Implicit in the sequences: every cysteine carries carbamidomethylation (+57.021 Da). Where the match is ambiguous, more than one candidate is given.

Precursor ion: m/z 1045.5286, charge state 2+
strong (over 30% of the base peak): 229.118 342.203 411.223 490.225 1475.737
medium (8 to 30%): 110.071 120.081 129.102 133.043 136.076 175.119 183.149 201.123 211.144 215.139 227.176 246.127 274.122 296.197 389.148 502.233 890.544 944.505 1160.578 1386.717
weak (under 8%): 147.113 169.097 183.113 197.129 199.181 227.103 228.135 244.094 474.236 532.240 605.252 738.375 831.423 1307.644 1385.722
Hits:
* DLICIPAFTDIIIDGEER (99%)
Formula: C92H148N22O31S
Calculated mass: 2089.0402 Da
Mass error: +1.2 ppm
Bond coverage: 11 of 17
Precursor neutral mass: 2089.043 Da
Cleavage: one end was not made by the enzyme
Identified fragments: 1475.737 (y13); 490.225 (y4); 229.118 (b2); 342.203 (b3); 502.233 (b4); 201.123 (a2); 120.081 (immonium F); 175.119 (y1); 1160.578 (y10); 274.122 (internal IC); 211.144 (internal IP); 944.505 (y8); 183.149 (internal IP-CO); 246.127 (internal IC-CO); 227.176 (internal LI); 133.043 (immonium C(cam)); 738.375 (y13^2); 169.097 (internal PA); 1307.644 (y11); 199.181 (internal LI-CO); 831.423 (y7); 474.236 (a4); 532.240 (internal PAFTD); 605.252 (y5)

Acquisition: The proteins were cleaved with trypsin. Setup: Orbitrap Exploris 480, HCD.